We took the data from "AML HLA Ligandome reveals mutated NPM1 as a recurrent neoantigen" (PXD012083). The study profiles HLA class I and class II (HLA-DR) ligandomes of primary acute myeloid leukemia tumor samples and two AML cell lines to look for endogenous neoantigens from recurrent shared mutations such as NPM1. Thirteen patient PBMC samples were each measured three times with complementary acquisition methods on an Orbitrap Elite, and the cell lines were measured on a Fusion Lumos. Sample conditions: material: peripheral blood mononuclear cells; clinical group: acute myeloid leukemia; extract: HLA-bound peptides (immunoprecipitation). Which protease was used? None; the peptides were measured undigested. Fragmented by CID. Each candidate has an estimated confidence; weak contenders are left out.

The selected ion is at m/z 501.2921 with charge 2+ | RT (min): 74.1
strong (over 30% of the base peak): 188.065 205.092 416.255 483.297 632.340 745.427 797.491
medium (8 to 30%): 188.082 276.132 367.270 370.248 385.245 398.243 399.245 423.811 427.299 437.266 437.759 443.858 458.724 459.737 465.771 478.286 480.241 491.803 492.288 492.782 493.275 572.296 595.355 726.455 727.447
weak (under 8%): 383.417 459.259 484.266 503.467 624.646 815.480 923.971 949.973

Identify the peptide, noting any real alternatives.
1) AGKIKDIAW - almost certain

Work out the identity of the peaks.
b8 797.491
y6 745.427
y5 632.340
b4 370.248
b8++ 399.245
b7 726.455
y7++ 437.266
y2 276.132
p-H2O++ 492.288
p-NH3++ 492.782
y8++ 465.771
b6-H2O 595.355

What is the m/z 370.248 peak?
Peak at m/z 370.248, assigned b4: the first 4 residues (AGKI), charge 1+.

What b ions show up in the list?
b4, b7 and b8.